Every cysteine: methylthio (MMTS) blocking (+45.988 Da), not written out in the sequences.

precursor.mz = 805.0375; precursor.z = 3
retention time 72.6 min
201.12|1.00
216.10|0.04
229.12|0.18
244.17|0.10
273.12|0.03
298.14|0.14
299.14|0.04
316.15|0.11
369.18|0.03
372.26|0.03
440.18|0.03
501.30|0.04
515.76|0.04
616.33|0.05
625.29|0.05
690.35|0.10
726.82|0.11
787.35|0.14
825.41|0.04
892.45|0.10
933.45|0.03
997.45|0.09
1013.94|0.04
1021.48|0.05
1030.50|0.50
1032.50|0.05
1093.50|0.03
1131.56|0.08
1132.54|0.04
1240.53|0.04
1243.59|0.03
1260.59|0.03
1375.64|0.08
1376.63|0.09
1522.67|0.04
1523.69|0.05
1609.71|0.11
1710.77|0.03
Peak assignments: 244.17 y_2 +PK; 372.26 y_3 +K; 501.30 y_4 +E; 616.33 y_5 +D; 933.45 y_8 +STE; 1030.50 y_9 +P; 515.76 y_9++; 1131.56 y_10 +T; 1260.59 y_11 +E; 1522.67 y_13 +FD; 1609.71 y_14 +S; 1710.77 y_15 +T; 1013.94 y_18++ +NTT; 229.12 b_2 +DI; 316.15 b_3 +S; 298.14 b_3-H2O; 369.18 b_4-H2O; 787.35 b_8-NH3; 201.12 a_2; 216.10 int. NT; 273.12 int. SAN
Plausible peptides:
  DISANTTTSFDETPSTEDEKPK (confidence 0.99)
Mods: none | Chemical formula: C100H157N25O44 | Error: +3.7 ppm | Explained intensity: 73% | Backbone bonds with an ion: 14 of 21 | Observed mass: 2412.091 Da

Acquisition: The sample comes from Saccharomyces cerevisiae. Sample conditions: material: whole cell lysate, affinity pulldown eluate; medium: YPD; time: mid-exponential phase. Protease for the digest: trypsin. The peptides were measured on Q Exactive.